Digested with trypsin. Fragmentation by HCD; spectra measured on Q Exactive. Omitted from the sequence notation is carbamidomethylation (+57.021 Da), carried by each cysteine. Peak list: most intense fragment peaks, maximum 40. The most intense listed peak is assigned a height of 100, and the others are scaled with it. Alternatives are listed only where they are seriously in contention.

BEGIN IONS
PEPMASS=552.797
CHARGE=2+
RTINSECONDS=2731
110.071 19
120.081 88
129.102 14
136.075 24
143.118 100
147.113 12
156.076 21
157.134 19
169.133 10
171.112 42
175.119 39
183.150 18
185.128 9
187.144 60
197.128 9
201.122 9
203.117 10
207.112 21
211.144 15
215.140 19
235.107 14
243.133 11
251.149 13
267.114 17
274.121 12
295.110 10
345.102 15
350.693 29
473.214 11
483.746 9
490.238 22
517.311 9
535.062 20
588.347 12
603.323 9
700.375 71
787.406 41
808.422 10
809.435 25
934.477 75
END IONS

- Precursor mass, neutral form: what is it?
  That works out to 1103.579 Da: (m/z − 1.00728) × 2.

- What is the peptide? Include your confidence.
  AVFSPIWER (99%)

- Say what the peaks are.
  - a2, 143.118
- imm F, 120.081
- y7, 934.477
- y5, 700.375
- b2, 171.112
- y6, 787.406
- y1, 175.119
- y5++, 350.693
- y3, 490.238
- internal FS-CO, 207.112
- internal PI-CO, 183.150
- internal PI, 211.144
- internal FS, 235.107
- y3-NH3, 473.214
- y4, 603.323

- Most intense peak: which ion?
  m/z: 143.118 | Ion: a2 | Description: the first 2 residues (AV), charge 1+, minus CO